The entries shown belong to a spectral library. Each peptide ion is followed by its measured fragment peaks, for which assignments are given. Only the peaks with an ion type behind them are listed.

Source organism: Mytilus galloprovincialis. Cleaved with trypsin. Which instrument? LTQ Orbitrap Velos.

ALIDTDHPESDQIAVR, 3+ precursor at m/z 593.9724
(110.07,252) (immonium H)
(157.13,876) (a2)
(158.09,126) (y1-NH3)
(175.12,429) (y1)
(185.13,349) (b2)
(199.11,310) (int(PE-CO))
(201.12,133) (int(ID-CO))
(203.07,100) (int(SD))
(225.10,128) (int(DH-CO))
(227.10,228) (int(PE))
(229.12,121) (int(ID))
(253.09,117) (int(DH))
(345.23,113) (y3)
(354.14,118) (int(TDH))
(429.16,108) (int(PESD))
(469.17,138) (int(DTDH))
(576.30,106) (y10++)
(586.37,213) (y5)
(741.85,215) (y13++)
(788.43,134) (y7)
(798.39,286) (y14++)
(917.47,116) (y8)
(1014.52,999) (y9)
Confidence: high

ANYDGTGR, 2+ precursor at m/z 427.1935
(136.07,240) (immonium Y)
(158.09,157) (a2)
(169.06,233) (b2-NH3)
(175.12,165) (y1)
(186.09,523) (b2)
(215.11,79) (y2-NH3)
(232.14,83) (y2)
(251.10,55) (int(YD-CO))
(279.10,58) (int(YD))
(332.12,45) (b3-NH3)
(333.19,61) (y3)
(334.65,60) (y6++)
(372.20,41) (y4-H2O)
(390.21,986) (y4)
(447.15,42) (b4-NH3)
(487.22,62) (y5-H2O)
(505.23,686) (y5)
(668.30,999) (y6)
(765.32,69) (y7-NH3)
(782.34,86) (y7)
Confidence: high

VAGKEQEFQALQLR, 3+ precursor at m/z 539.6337
(120.08,243) (immonium F)
(143.12,260) (a2)
(158.09,128) (y1-NH3)
(171.11,282) (b2)
(175.12,479) (y1)
(186.12,379) (int(GK))
(240.10,133) (int(EQ-H2O))
(258.11,107) (int(EQ))
(271.18,113) (y2-NH3)
(276.14,118) (int(FQ))
(288.20,276) (y2)
(313.19,104) (int(QAL))
(368.20,108) (int(KEQ-H2O))
(386.20,129) (int(KEQ))
(416.26,325) (y3)
(529.35,466) (y4)
(600.38,999) (y5)
(711.42,213) (y6-NH3)
(723.89,128) (y12++)
(724.39,131) (y12++ iso1)
(728.44,607) (y6)
(742.38,221) (b7)
(750.90,131) (y13-NH3++)
(759.41,268) (y13++)
(875.51,213) (y7)
(1004.55,159) (y8)
(1132.61,118) (y9)
(1261.66,133) (y10)
Confidence: high

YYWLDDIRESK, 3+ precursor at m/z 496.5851
(129.10,51) (y1-H2O)
(136.08,999) (immonium Y)
(147.11,77) (y1)
(159.09,631) (immonium W)
(201.12,143) (int(LD-CO))
(229.12,55) (int(LD))
(234.15,78) (y2)
(299.14,346) (a2)
(316.69,79) (y5++)
(344.15,84) (int(LDD))
(488.26,72) (y8++)
(572.79,94) (y9-NH3++)
(581.30,141) (y9++)
(632.38,171) (y5)
(747.41,58) (y6)
(862.43,169) (y7)
(975.52,105) (y8)
Confidence: high